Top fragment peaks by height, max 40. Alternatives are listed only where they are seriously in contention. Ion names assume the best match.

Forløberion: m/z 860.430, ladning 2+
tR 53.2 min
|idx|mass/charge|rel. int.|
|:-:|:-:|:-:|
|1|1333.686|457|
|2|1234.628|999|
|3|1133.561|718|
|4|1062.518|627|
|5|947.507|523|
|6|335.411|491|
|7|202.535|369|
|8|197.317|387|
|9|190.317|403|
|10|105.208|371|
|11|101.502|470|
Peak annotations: 947.507 y8, 1062.518 y9 +D, 1133.561 y10 +A, 1234.628 y11 +T, 1333.686 y12 +V
Candidate: VEGTVTADQVNEAMKK (confidence 0.90)
Theoretical neutral mass: 1718.8509 Da; Protein: Glyceraldehyde-3-phosphate dehydrogenase (gap, A0A4P9CD46); Position in protein: 251-266; Species: Eubacterium maltosivorans; Neutral mass: 1718.845 Da; Termini: one end was not made by the enzyme; Order taken from the database: V1-T4, Q9-K16

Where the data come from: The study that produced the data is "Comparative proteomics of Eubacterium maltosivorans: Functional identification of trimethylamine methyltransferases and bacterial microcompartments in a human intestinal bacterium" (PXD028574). Sample species: Eubacterium maltosivorans. Eubacterium maltosivorans, a human gut bacterium, was grown on different quaternary amines (carnitine, choline, betaine) and a further condition to identify proteins such as trimethylamine methyltransferases and bacterial microcompartment proteins involved in their degradation. Each condition was done in two biological replicates and analysed by shotgun proteomics. Recorded for this sample: material: cells; medium: basal medium with 2.5 g/L peptone and 2.5 g/L yeast extract; treatment: betaine; dose: 20 mM; time: late exponential phase. The digestion used trypsin. MS instrument: Orbitrap Exploris 480 | fragmentation: HCD.